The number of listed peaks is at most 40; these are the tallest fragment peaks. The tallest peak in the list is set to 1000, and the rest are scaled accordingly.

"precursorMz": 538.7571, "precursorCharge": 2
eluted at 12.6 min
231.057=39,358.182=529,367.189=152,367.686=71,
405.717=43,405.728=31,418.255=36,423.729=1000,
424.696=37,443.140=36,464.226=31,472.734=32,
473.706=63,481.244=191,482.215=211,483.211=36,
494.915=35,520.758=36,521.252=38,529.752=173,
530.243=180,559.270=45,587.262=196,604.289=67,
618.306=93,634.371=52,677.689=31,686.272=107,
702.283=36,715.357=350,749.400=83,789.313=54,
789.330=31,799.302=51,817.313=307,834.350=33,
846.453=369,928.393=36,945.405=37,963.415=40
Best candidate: DDPDRSMKL (0.99)
Mods: none
Monoisotopic mass: 1075.4968 Da
Error: +2.6 ppm
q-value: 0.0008
From protein: Chromogranin-A (Chga, P26339)
Position in protein: 378-386
Protein's organism: Mus musculus
Neutral mass: 1075.500 Da
Residues whose order the peaks leave open: R5-S6
Peak assignments: 634.371 = y5, 749.400 = y6, 846.453 = y7, 423.729 = y7++, 481.244 = y8++, 231.057 = b2, 443.140 = b4, 686.272 = b6, 817.313 = b7, 945.405 = b8, 472.734 = y8-NH3++, 799.302 = b7-H2O, 928.393 = b8-NH3, 789.313 = a7, 529.752 = p-H2O++, 530.243 = p-NH3++, 587.262 = internal-PDRSM, 715.357 = internal-PDRSMK

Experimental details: The sample was obtained from Mus musculus. The analysis was done without digesting the sample with a protease. MS used: timsTOF HT.